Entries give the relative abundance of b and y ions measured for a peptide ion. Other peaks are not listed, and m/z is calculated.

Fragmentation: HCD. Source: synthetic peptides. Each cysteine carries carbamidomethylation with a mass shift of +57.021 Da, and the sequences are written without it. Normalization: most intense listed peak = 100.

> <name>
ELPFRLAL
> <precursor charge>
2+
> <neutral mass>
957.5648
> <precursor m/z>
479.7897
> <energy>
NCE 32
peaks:
132.102 ... 9 <y1>
203.139 ... 3 <y2>
243.134 ... 5 <b2>
358.726 ... 73 <y6^2>
472.324 ... 10 <y4>
619.393 ... 33 <y5>
716.445 ... 100 <y6>
827.477 ... 1 <b7>

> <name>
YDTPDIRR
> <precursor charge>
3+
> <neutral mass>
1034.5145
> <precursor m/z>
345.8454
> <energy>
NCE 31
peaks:
166.114 ... 2 <y2^2>
175.119 ... 32 <y1>
222.656 ... 100 <y3^2>
279.098 ... 10 <b2>
280.169 ... 7 <y4^2>
328.696 ... 47 <y5^2>
331.220 ... 3 <y2>
379.219 ... 55 <y6^2>
436.733 ... 33 <y7^2>
444.304 ... 5 <y3>
559.331 ... 3 <y4>
656.384 ... 6 <y5>

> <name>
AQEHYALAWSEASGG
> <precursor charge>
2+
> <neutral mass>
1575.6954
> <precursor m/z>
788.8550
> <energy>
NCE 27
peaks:
133.061 ... 10 <y2>
200.103 ... 6 <b2>
220.093 ... 44 <y3>
291.130 ... 21 <y4>
420.173 ... 6 <y5>
442.717 ... 4 <b8^2>
466.204 ... 8 <b4>
507.205 ... 19 <y6>
535.756 ... 26 <b9^2>
579.272 ... 14 <b10^2>
629.268 ... 17 <b5>
643.794 ... 15 <b11^2>
679.312 ... 10 <b12^2>
693.284 ... 11 <y7>
700.305 ... 29 <b6>
722.828 ... 9 <b13^2>
813.389 ... 51 <b7>
884.426 ... 100 <b8>
1070.505 ... 56 <b9>
1157.537 ... 19 <b10>
1286.580 ... 16 <b11>
1357.617 ... 17 <b12>

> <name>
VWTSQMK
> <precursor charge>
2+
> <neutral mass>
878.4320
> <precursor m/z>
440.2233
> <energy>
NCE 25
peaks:
147.113 ... 2 <y1>
278.153 ... 3 <y2>
286.155 ... 24 <b2>
387.203 ... 1 <b3>
390.689 ... 6 <y6^2>
406.212 ... 2 <y3>
493.244 ... 9 <y4>
594.292 ... 100 <y5>
780.371 ... 31 <y6>

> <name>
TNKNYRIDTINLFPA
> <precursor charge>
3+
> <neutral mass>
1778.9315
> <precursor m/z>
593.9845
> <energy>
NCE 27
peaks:
187.108 ... 100 <y2>
216.098 ... 2 <b2>
334.176 ... 3 <y3>
553.783 ... 1 <b9^2>
610.325 ... 3 <b10^2>
667.347 ... 34 <b11^2>
723.889 ... 39 <b12^2>
797.423 ... 18 <b13^2>
1333.686 ... 1 <b11>
1446.770 ... 1 <b12>

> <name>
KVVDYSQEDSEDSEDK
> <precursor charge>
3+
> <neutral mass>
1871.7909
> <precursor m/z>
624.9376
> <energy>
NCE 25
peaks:
147.113 ... 5 <y1>
228.171 ... 5 <b2>
262.140 ... 13 <y2>
327.239 ... 34 <b3>
346.684 ... 8 <b6^2>
391.182 ... 5 <y3>
405.162 ... 12 <y7^2>
410.714 ... 6 <b7^2>
442.266 ... 24 <b4>
462.675 ... 10 <y8^2>
475.235 ... 17 <b8^2>
478.214 ... 21 <y4>
527.196 ... 5 <y9^2>
532.748 ... 10 <b9^2>
576.264 ... 10 <b10^2>
591.226 ... 11 <y10^2>
593.241 ... 61 <y5>
605.329 ... 69 <b5>
634.742 ... 10 <y11^2>
640.786 ... 2 <b11^2>
692.361 ... 39 <b6>
698.299 ... 2 <b12^2>
716.273 ... 3 <y12^2>
722.284 ... 42 <y6>
773.787 ... 3 <y13^2>
809.316 ... 71 <y7>
820.420 ... 51 <b7>
924.343 ... 100 <y8>
949.463 ... 16 <b8>
1053.385 ... 57 <y9>
1064.490 ... 12 <b9>
1151.521 ... 3 <b10>
1181.444 ... 5 <y10>

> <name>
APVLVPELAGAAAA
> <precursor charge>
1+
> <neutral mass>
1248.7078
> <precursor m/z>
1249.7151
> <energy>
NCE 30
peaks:
169.097 ... 10 <b2>
268.166 ... 33 <b3>
381.250 ... 100 <b4>
431.225 ... 6 <y6>
480.318 ... 86 <b5>
544.309 ... 5 <y7>
577.371 ... 5 <b6>
706.413 ... 8 <b7>
770.404 ... 72 <y9>
819.497 ... 11 <b8>
890.535 ... 12 <b9>
947.556 ... 8 <b10>
1018.593 ... 6 <b11>
1089.630 ... 5 <b12>

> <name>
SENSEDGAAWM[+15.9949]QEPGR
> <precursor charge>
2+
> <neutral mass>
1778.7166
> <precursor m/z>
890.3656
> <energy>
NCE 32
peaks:
175.119 ... 7 <y1>
217.082 ... 27 <b2>
232.140 ... 5 <y2>
329.193 ... 100 <y3>
331.125 ... 15 <b3>
418.157 ... 8 <b4>
458.236 ... 18 <y4>
547.199 ... 3 <b5>
586.294 ... 22 <y5>
662.226 ... 3 <b6>
719.248 ... 2 <b7>
733.330 ... 28 <y6>
790.285 ... 3 <b8>
861.322 ... 3 <b9>
919.409 ... 38 <y7>
990.446 ... 42 <y8>
1047.401 ... 2 <b10>
1061.483 ... 11 <y9>
1118.505 ... 28 <y10>
1194.437 ... 2 <b11>
1233.532 ... 27 <y11>
1362.574 ... 10 <y12>
1449.606 ... 7 <y13>
1563.649 ... 2 <y14>

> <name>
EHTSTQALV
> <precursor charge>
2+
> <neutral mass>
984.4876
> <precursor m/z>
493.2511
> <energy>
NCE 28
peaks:
118.086 ... 13 <y1>
231.170 ... 15 <y2>
267.109 ... 4 <b2>
342.651 ... 12 <b6^2>
368.156 ... 3 <b3>
378.170 ... 16 <b7^2>
434.712 ... 1 <b8^2>
455.188 ... 2 <b4>
556.236 ... 4 <b5>
684.295 ... 26 <b6>
755.332 ... 100 <b7>
868.416 ... 15 <b8>

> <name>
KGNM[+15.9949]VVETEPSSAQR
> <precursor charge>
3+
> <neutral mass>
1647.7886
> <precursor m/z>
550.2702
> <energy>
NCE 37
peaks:
175.119 ... 7 <y1>
224.105 ... 2 <b4^2>
273.639 ... 2 <b5^2>
300.167 ... 1 <b3>
303.178 ... 3 <y2>
323.169 ... 23 <y6^2>
374.215 ... 5 <y3>
447.202 ... 6 <b4>
461.247 ... 15 <y4>
546.270 ... 17 <b5>
548.279 ... 33 <y5>
645.339 ... 100 <b6>
774.381 ... 12 <b7>
875.429 ... 7 <b8>
1004.472 ... 4 <b9>

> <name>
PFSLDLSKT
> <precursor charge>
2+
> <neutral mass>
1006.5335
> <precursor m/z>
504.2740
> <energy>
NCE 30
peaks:
120.066 ... 32 <y1>
245.128 ... 66 <b2>
248.160 ... 35 <y2>
332.160 ... 32 <b3>
335.193 ... 24 <y3>
444.745 ... 3 <b8^2>
445.245 ... 8 <b4>
448.277 ... 20 <y4>
560.271 ... 41 <b5>
563.304 ... 21 <y5>
673.356 ... 9 <b6>
676.388 ... 17 <y6>
760.388 ... 9 <b7>
763.420 ... 100 <y7>
888.483 ... 7 <b8>
910.488 ... 58 <y8>

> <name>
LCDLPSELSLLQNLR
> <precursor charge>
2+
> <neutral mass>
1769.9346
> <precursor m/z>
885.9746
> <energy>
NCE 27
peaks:
175.119 ... 2 <y1>
274.122 ... 15 <b2>
288.203 ... 2 <y2>
389.149 ... 75 <b3>
402.246 ... 5 <y3>
502.233 ... 17 <b4>
530.305 ... 10 <y4>
599.286 ... 1 <b5>
635.362 ... 13 <y11^2>
643.389 ... 9 <y5>
691.904 ... 5 <y12^2>
756.473 ... 6 <y6>
815.360 ... 3 <b7>
829.433 ... 1 <y14^2>
843.505 ... 16 <y7>
928.444 ... 3 <b8>
956.589 ... 10 <y8>
1015.477 ... 1 <b9>
1085.631 ... 4 <y9>
1128.561 ... 2 <b10>
1172.663 ... 7 <y10>
1241.645 ... 1 <b11>
1269.716 ... 100 <y11>
1382.800 ... 5 <y12>
1497.827 ... 11 <y13>

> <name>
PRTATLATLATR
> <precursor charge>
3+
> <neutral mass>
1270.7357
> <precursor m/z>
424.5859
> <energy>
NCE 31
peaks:
175.119 ... 31 <y1>
213.627 ... 3 <b4^2>
230.648 ... 5 <y4^2>
254.161 ... 4 <b2>
264.150 ... 9 <b5^2>
276.167 ... 15 <y2>
281.171 ... 3 <y5^2>
320.692 ... 5 <b6^2>
347.204 ... 100 <y3>
355.209 ... 2 <b3>
356.211 ... 2 <b7^2>
406.735 ... 4 <b8^2>
426.246 ... 12 <b4>
460.288 ... 61 <y4>
527.294 ... 61 <b5>
561.336 ... 67 <y5>
632.373 ... 29 <y6>
640.378 ... 47 <b6>
711.415 ... 25 <b7>
745.457 ... 2 <y7>
812.462 ... 6 <b8>

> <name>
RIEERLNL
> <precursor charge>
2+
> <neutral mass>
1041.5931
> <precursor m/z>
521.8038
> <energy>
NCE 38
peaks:
132.102 ... 18 <y1>
246.145 ... 19 <y2>
270.192 ... 23 <b2>
342.693 ... 85 <b5^2>
399.235 ... 100 <b3>
456.257 ... 34 <b7^2>
515.330 ... 25 <y4>
528.278 ... 66 <b4>
644.373 ... 55 <y5>
684.379 ... 3 <b5>
773.415 ... 82 <y6>
797.463 ... 8 <b6>
886.499 ... 62 <y7>